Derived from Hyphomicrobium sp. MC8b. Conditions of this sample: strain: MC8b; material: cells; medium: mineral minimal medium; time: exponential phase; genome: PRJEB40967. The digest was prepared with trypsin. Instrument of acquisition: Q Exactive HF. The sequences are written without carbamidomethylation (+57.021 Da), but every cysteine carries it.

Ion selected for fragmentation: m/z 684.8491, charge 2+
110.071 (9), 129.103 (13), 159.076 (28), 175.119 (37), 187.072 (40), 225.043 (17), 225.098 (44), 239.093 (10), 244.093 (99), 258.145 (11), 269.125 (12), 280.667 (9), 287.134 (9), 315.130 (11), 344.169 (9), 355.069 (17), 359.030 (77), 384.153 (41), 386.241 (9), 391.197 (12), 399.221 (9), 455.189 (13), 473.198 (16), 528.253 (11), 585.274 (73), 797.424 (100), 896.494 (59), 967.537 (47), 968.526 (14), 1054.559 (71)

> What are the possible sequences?
DAGASAVIVGHSER
Chance of being right: 0.99

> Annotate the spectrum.
y1 +R	175.12
y3 +SE	391.20
y4 +H	528.25
y5 +G	585.27
y7 +IV	797.42
y7(2+)	399.22
y8 +V	896.49
y9 +A	967.54
y10 +S	1054.56
b2 +DA	187.07
b3 +G	244.09
b4 +A	315.13
b6 +SA	473.20
y2-NH3	287.13
b5-H2O	384.15
b6-H2O	455.19
a2	159.08
internal-HS	225.10
internal-SAV	258.15
imm H	110.07